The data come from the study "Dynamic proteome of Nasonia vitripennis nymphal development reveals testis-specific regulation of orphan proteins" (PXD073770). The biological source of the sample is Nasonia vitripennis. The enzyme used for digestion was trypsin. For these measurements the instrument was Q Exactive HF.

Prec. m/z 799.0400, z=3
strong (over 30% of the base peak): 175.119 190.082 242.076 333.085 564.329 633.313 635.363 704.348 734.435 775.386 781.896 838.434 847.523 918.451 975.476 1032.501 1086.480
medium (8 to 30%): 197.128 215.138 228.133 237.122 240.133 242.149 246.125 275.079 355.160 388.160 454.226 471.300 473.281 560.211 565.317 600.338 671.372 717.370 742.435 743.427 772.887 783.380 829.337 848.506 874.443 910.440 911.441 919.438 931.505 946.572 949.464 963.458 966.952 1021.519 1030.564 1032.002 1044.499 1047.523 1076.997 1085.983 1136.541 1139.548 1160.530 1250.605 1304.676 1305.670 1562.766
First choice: DGC[Carbamidomethyl]LNC[Carbamidomethyl]IEENDEVLVAGFGRK (very strong, 99%)
Monoisotopic mass: 2394.0944 Da
Share of listed intensity explained: 45%
Protein's organism: Nasonia vitripennis
Order not shown by the fragments: D1-C3, N10-E12, G17-K21
Assigned peaks: 228.133 -> internal LN; 275.079 -> internal NC[Carbamidomethyl]; 333.085 -> b3; 560.211 -> b5; 564.329 -> y5; 635.363 -> y6; 717.370 -> y13++; 734.435 -> y7; 772.887 -> y14-H2O++; 781.896 -> y14++; 838.434 -> y15++; 847.523 -> y8; 918.451 -> y16++; 946.572 -> y9; 966.952 -> y17-NH3++; 975.476 -> y17++; 1032.002 -> y18++; 1032.501 -> y18++ 13C; 1304.676 -> y12; 1305.670 -> y12 13C; 1562.766 -> y14